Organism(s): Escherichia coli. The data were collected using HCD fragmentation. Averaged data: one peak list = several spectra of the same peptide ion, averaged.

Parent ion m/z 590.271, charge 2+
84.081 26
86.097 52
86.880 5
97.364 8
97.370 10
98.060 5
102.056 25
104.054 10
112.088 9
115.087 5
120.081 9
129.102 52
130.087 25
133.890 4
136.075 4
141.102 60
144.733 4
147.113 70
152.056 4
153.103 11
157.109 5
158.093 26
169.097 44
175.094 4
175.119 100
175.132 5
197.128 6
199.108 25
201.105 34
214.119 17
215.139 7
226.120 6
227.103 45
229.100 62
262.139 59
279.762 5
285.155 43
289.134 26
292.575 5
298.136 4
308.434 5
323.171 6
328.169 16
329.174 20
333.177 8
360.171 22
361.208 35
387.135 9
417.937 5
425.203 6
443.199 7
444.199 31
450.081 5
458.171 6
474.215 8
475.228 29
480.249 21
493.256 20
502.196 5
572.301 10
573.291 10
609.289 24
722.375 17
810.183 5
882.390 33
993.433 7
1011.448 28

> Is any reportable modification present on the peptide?
Yes, the peptide has carbamidomethylation on C4 and deamidation on N9.

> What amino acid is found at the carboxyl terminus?
K, that is, lysine.

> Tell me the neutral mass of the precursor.
1178.527 Da, i.e. (m/z − 1.00728) × 2.

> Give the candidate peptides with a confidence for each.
{"APEC[+57.0215]IEFAN[+0.9840]K": "very strong"}

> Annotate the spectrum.
- 147.113: y1
- 141.102: a2
- 262.139: y2
- 86.097: Imm-L/I
- 129.102: y1-H2O
- 169.097: b2
- 882.390: y7
- 1011.448: y8
- 84.081: Imm-K-NH3
- 130.087: y1-NH3
- 102.056: Imm-E
- 609.289: y5
- 480.249: y4
- 722.375: y6
- 120.081: Imm-F
- 387.135: PEC[+57.0215] internal
- 333.177: y3
- 993.433: y8-H2O
- 458.171: b4
- 298.136: b3

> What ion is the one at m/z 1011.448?
The peak at m/z 1011.448 is assigned to y8, which represents the last 8 residues (ECIEFANK), charge 1+.

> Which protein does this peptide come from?
3,4-dihydroxy-2-butanone 4-phosphate synthase (ribB, P0A7J0), residues 185 to 194.

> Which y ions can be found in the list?
y1, y2, y3, y4, y5, y6, y7 and y8.

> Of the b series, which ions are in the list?
b2, b3 and b4.